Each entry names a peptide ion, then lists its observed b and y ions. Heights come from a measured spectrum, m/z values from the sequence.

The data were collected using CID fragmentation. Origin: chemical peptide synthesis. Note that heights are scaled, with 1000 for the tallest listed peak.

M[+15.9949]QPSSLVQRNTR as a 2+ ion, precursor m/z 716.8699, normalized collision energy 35
276.10 [388] [b_2],
276.17 [388] [y_2],
373.15 [136] [b_3],
387.22 [47] [y_6^2+],
390.21 [322] [y_3],
460.19 [23] [b_4],
487.28 [242] [y_8^2+],
522.27 [135] [b_9^2+],
530.80 [128] [y_9^2+],
546.31 [164] [y_4],
547.22 [125] [b_5],
579.29 [977] [b_10^2+],
579.32 [977] [y_10^2+],
629.81 [335] [b_11^2+],
643.35 [1000] [y_11^2+],
660.30 [361] [b_6],
674.37 [479] [y_5],
759.37 [113] [b_7],
773.44 [96] [y_6],
886.52 [100] [y_7],
887.43 [119] [b_8],
973.55 [73] [y_8],
1043.53 [956] [b_9],
1060.59 [122] [y_9],
1157.57 [778] [b_10],
1157.64 [778] [y_10],
1258.62 [384] [b_11],
1285.70 [404] [y_11]

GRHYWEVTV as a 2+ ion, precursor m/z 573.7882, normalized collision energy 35
214.13 [16] [b_2],
219.13 [220] [y_2],
318.20 [37] [y_3],
350.67 [13] [b_5^2+],
351.19 [35] [b_3],
415.19 [161] [b_6^2+],
447.24 [49] [y_4],
464.72 [822] [b_7^2+],
467.23 [3] [y_7^2+],
514.25 [96] [b_4],
515.25 [1000] [b_8^2+],
545.28 [9] [y_8^2+],
633.32 [41] [y_5],
700.33 [161] [b_5],
796.39 [13] [y_6],
829.37 [171] [b_6],
928.44 [485] [b_7],
933.45 [23] [y_7],
1029.49 [13] [b_8]

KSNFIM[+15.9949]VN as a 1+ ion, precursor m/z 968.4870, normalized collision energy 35
330.18 [6] [b_3],
379.16 [22] [y_3],
477.25 [32] [b_4],
492.25 [11] [y_4],
590.33 [273] [b_5],
639.32 [26] [y_5],
737.37 [157] [b_6],
753.36 [25] [y_6],
836.43 [1000] [b_7],
840.39 [62] [y_7]

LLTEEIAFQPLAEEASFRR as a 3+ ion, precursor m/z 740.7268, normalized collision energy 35
227.18 [24] [b_2],
283.16 [2] [y_4^2+],
318.68 [3] [y_5^2+],
328.22 [15] [b_3],
447.73 [2] [y_7^2+],
457.27 [17] [b_4],
478.29 [1] [y_3],
483.24 [6] [y_8^2+],
539.79 [3] [y_9^2+],
565.32 [1] [y_4],
586.31 [53] [b_5],
588.31 [94] [y_10^2+],
636.36 [6] [y_5],
652.34 [158] [y_11^2+],
699.39 [65] [b_6],
725.88 [366] [y_12^2+],
761.39 [765] [y_13^2+],
765.40 [2] [y_6],
770.43 [54] [b_7],
817.94 [550] [y_14^2+],
882.46 [492] [y_15^2+],
894.44 [2] [y_7],
917.50 [32] [b_8],
946.98 [267] [y_16^2+],
997.50 [1000] [y_17^2+],
1023.53 [2] [b_18^2+],
1045.56 [13] [b_9],
1054.04 [27] [y_18^2+],
1078.56 [1] [y_9],
1142.61 [1] [b_10],
1175.62 [1] [y_10],
1255.69 [1] [b_11],
1326.73 [1] [b_12],
1455.77 [1] [b_13]